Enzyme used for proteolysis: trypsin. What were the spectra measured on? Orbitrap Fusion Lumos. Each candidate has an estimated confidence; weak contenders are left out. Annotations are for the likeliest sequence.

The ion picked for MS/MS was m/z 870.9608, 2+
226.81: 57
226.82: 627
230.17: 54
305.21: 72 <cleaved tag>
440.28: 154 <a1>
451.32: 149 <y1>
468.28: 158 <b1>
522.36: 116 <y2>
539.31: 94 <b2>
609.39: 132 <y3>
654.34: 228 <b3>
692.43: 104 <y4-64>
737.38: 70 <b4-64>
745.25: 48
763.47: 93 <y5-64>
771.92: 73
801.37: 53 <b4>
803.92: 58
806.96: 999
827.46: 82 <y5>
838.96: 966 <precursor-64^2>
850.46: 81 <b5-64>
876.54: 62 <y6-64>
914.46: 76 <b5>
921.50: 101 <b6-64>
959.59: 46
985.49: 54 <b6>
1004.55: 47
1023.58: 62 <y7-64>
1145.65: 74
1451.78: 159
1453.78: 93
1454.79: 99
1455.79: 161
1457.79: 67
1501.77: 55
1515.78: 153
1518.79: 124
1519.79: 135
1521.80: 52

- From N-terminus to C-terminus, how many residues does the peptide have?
  It has 10 residues.

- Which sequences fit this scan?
  [TMTpro]-YADM[Oxidation]LAM[Oxidation]SAK[TMTpro] [confident, 99%]

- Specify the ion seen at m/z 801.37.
  What appears at m/z 801.37 is b4, namely the first 4 residues (YADM), charge 1+.

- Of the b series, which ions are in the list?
  b1, b2, b3, b4, b5 and b6.